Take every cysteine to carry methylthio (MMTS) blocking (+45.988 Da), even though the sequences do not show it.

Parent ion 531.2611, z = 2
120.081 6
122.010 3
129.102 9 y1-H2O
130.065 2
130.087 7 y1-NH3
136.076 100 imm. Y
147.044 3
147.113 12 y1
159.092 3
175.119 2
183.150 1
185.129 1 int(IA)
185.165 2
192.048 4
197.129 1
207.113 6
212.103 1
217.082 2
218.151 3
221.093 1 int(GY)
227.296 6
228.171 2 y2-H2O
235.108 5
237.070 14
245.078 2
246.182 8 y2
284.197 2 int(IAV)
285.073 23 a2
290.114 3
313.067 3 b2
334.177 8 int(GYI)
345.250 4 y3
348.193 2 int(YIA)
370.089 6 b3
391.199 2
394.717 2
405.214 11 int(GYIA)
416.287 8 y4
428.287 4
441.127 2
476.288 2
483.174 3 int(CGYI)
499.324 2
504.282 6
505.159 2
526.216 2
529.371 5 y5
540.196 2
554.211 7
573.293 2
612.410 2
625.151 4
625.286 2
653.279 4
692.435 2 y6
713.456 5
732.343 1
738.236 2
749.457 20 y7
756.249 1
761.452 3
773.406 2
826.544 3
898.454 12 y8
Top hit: YCGYIAVVK - high, 99%
Modified residues: only the fixed ones | Cleavages seen: 8 of 8 | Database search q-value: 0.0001 | Neutral mass: 1060.508 Da

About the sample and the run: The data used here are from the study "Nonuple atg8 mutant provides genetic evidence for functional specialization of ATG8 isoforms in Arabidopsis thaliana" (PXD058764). Sample from Arabidopsis thaliana. Conditions of this sample: strain: Col-0; material: seedlings, 7-day-old; extract: streptavidin pull-down of biotinylated proteins, on-bead trypsin digest. Proteins were digested with trypsin. Precursors were fragmented using HCD; instrument: Orbitrap Exploris 480.